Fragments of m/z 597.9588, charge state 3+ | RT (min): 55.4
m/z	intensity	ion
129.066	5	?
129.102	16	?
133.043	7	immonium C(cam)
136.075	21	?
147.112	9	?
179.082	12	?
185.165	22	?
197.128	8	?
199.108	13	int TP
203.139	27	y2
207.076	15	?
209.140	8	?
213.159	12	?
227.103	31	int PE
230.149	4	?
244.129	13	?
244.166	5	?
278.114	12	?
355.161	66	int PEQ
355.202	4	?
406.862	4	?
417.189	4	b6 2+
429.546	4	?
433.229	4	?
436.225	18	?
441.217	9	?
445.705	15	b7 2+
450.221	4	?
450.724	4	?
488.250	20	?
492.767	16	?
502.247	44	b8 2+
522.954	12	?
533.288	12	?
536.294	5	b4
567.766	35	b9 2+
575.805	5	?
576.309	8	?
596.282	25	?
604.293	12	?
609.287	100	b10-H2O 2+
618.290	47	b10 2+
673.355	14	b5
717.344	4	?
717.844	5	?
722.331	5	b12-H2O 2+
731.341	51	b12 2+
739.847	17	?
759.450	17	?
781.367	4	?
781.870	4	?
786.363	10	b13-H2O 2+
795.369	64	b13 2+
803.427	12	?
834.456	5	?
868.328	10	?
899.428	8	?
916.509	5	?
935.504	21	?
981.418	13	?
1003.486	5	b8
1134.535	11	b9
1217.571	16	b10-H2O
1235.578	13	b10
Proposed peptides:
  HRIEHC[Carbamidomethyl]GLMTPEQIA, probability 99%
PTMs: carbamidomethylation on C6; Formula: C75H122N24O23S2; Monoisotopic mass: 1790.8556 Da; Precursor error: -0.6 ppm; Backbone bonds with an ion: 9 of 14; Specificity: one end was not made by the enzyme

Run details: In terms of species, the sample is from Nematostella vectensis. Digestion was done with trypsin. Precursors were fragmented using HCD; instrument: Q Exactive.